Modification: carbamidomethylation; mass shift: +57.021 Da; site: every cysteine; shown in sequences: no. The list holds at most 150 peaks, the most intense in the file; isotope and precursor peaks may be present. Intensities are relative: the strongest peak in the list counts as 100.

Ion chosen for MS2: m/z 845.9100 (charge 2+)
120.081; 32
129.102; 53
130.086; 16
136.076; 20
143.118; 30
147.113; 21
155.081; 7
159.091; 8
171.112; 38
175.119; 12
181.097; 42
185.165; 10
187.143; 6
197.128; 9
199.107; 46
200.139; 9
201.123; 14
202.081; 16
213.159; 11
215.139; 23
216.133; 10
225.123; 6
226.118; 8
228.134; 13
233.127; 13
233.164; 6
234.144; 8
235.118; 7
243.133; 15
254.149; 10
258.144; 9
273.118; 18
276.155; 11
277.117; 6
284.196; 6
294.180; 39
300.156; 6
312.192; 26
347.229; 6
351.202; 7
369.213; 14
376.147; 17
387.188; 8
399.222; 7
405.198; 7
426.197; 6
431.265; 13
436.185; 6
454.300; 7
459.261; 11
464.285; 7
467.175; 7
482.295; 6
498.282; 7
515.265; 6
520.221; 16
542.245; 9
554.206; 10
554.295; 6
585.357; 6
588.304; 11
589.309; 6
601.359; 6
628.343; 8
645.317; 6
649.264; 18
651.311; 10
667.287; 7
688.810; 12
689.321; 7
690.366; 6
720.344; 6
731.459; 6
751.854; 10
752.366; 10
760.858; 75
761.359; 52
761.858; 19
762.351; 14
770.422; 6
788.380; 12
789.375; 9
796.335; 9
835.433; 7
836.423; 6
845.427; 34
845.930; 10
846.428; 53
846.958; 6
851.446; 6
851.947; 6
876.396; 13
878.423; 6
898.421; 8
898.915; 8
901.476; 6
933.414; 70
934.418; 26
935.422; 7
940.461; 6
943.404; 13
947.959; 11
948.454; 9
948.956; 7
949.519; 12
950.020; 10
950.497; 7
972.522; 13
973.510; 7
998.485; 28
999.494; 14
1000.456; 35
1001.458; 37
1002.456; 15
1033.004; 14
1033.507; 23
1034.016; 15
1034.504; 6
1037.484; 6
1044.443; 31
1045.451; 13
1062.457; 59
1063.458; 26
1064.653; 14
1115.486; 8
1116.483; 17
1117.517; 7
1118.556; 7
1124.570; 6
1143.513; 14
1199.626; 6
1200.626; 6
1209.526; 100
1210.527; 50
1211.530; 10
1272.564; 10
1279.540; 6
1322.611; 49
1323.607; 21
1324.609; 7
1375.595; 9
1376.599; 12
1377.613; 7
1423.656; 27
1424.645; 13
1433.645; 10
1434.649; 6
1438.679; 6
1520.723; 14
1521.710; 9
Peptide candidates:
1. GIPTLFEGNLEDEEK, 0.99
Modifications: none
Precursor error: -2.5 ppm
Matched intensity: 55%
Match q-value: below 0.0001
Neutral mass: 1689.805 Da
Peaks accounted for:
120.081 → imm. F
129.102 → y1-H2O
130.086 → y1-NH3
143.118 → a2
147.113 → y1
171.112 → b2
181.097 → internal PT-H2O
187.143 → internal TL-CO
197.128 → internal TL-H2O
199.107 → internal PT
200.139 → internal NL-CO
215.139 → internal TL
225.123 → internal LE-H2O
228.134 → internal NL
243.133 → internal LE
258.144 → y2-H2O
276.155 → y2
277.117 → internal FE
294.180 → internal IPT-H2O
312.192 → internal IPT
351.202 → b4-H2O
369.213 → b4
387.188 → y3-H2O
405.198 → y3
454.300 → a5
459.261 → internal PTLF
464.285 → b5-H2O
482.295 → b5
520.221 → y4
588.304 → internal PTLFE
589.309 → internal PTLFE+i
649.264 → y5
751.854 → y13-H2O²⁺
760.858 → y13²⁺
761.359 → y13²⁺+i
761.858 → y13²⁺+2i
762.351 → y6
876.396 → y7
933.414 → y8
934.418 → y8+i
935.422 → y8+2i
1044.443 → y9-H2O
1045.451 → y9-H2O+i
1062.457 → y9
1063.458 → y9+i
1209.526 → y10
1210.527 → y10+i
1211.530 → y10+2i
1322.611 → y11
1323.607 → y11+i
1324.609 → y11+2i
1423.656 → y12
1520.723 → y13

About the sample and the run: Organism(s): Nasonia vitripennis. Protease used: trypsin. Acquired on Q Exactive HF.